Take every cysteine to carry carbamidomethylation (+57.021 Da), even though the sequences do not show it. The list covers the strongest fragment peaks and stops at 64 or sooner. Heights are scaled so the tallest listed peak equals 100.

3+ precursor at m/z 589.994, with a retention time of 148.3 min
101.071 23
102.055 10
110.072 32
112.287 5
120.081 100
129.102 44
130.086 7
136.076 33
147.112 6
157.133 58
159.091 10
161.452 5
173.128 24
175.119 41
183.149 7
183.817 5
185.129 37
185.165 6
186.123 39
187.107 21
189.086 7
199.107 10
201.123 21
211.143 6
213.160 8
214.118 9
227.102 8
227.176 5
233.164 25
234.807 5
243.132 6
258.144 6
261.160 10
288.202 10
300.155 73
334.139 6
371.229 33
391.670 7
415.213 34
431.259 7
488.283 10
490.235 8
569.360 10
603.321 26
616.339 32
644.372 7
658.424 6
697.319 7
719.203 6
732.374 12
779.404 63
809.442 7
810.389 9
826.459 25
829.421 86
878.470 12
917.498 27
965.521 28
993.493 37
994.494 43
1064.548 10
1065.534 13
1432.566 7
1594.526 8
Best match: KDLVLEQIPEIWER (confident, 99%)
Monoisotopic mass: 1766.9567 Da
Bonds covered: 7 of 13
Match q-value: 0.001
Residues whose order the peaks leave open: K1-L5, E6-Q7, W12-E13
Ions assigned:
101.071 23 imm. Q
102.055 10 imm. E
110.072 32 none
112.287 5 none
120.081 100 none
129.102 44 none
130.086 7 none
136.076 33 none
147.112 6 none
157.133 58 none
159.091 10 imm. W
161.452 5 none
173.128 24 none
175.119 41 y1
183.149 7 none
183.817 5 none
185.129 37 none
185.165 6 none
186.123 39 none
187.107 21 none
189.086 7 none
199.107 10 none
201.123 21 none
211.143 6 none
213.160 8 none
214.118 9 none
227.102 8 b2-17
227.176 5 none
233.164 25 none
234.807 5 none
243.132 6 none
258.144 6 none
261.160 10 none
288.202 10 none
300.155 73 none
334.139 6 none
371.229 33 none
391.670 7 none
415.213 34 y6(2+)
431.259 7 none
488.283 10 none
490.235 8 y3
569.360 10 b5
603.321 26 y4
616.339 32 none
644.372 7 none
658.424 6 none
697.319 7 none
719.203 6 none
732.374 12 y5
779.404 63 none
809.442 7 b7-17
810.389 9 none
826.459 25 b7
829.421 86 y6
878.470 12 none
917.498 27 none
965.521 28 none
993.493 37 none
994.494 43 none
1064.548 10 none
1065.534 13 none
1432.566 7 none
1594.526 8 none

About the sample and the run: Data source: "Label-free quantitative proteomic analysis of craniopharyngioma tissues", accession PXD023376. Taxonomy: Homo sapiens. Frozen tumor tissue digested with trypsin; label-free nanoLC-MS/MS on Ultimate 3000 RSLC with EASY-Spray C18 50 cm column coupled to Q Exactive Plus, data-dependent top-15 HCD acquisition. Digestion enzyme: trypsin. Acquired on Q Exactive Plus with HCD.